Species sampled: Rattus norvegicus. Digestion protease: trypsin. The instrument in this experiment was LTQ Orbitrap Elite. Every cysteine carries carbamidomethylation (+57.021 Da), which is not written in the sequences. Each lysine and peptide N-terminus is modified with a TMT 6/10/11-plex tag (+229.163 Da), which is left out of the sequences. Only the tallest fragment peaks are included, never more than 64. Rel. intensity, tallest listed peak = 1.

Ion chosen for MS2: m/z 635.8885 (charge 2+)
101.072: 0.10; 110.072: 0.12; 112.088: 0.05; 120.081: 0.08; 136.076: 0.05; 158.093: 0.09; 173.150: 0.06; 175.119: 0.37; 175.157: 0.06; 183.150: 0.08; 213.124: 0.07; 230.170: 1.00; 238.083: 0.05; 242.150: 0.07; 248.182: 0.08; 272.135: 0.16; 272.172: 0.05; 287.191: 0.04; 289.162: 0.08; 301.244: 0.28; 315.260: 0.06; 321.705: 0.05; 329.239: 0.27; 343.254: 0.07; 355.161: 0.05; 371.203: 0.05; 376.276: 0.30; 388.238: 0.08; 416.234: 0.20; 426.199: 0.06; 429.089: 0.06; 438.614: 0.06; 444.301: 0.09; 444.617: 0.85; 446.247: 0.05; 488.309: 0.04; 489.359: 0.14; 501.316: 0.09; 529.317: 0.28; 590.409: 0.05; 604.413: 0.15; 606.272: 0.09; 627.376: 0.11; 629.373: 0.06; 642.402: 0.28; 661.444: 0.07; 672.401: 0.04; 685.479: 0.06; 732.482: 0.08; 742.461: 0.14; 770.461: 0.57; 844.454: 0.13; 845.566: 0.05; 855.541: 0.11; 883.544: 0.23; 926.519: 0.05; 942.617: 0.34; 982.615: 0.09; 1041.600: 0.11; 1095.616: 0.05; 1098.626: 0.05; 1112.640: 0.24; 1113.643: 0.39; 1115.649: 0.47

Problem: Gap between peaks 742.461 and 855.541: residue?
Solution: The gap equals 113.080 and corresponds to leucine or isoleucine (L/I), which has a residue mass of 113.084.

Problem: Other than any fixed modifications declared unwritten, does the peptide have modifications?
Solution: Nope.

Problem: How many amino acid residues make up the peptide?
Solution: 9 residues long.

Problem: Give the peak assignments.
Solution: [(101.072, "immonium Q"), (112.088, "immonium R-NH3"), (158.093, "y1-NH3"), (175.119, "y1"), (230.170, "intact tag"), (272.135, "y2-NH3"), (287.191, "b1"), (289.162, "y2"), (371.203, "y3-NH3"), (416.234, "b2"), (501.316, "y4"), (529.317, "b3"), (627.376, "p-NH3²⁺"), (629.373, "y5"), (642.402, "b4"), (742.461, "y6"), (770.461, "b5"), (855.541, "y7"), (883.544, "b6"), (982.615, "b7")]

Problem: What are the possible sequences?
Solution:
* GEILQIVNR [firm, 99%]

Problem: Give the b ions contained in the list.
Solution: b1, b2, b3, b4, b5, b6 and b7.

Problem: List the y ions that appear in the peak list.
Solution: y1, y2, y4, y5, y6 and y7.